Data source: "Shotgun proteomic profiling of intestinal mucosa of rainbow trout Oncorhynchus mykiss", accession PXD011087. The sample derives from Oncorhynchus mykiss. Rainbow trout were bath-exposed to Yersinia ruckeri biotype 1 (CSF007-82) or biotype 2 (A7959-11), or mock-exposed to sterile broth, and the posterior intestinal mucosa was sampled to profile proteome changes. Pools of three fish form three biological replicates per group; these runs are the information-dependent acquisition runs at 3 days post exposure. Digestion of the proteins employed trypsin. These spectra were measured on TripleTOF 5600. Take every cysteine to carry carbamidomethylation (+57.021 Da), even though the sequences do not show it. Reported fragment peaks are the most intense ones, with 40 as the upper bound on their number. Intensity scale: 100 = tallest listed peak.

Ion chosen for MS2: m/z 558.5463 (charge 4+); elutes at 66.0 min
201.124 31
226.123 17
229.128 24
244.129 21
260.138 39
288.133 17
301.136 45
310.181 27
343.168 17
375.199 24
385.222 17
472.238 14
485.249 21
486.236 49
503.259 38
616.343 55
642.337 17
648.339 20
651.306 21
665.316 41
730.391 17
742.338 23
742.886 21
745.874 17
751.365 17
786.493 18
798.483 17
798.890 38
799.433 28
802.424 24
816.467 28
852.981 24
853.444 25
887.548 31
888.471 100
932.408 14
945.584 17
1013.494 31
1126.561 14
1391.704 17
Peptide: LADGVATLVQHLGYKPEEYK (0.90); TWYHQFSIHTLSLIQNNK selected as M+1 (0.05)
The evidence is split between these peptides.
Monoisotopic mass: 2230.1634 Da
Share of listed intensity explained: 25%
Cleavages seen: 8 of 19
Annotation, taking the likeliest candidate:
m/z 888.471: y15++
m/z 665.316: y5
m/z 1013.494: y8
m/z 310.181: y2
m/z 802.424: y13++
m/z 1391.704: y11
m/z 745.874: y12++
m/z 1126.561: y9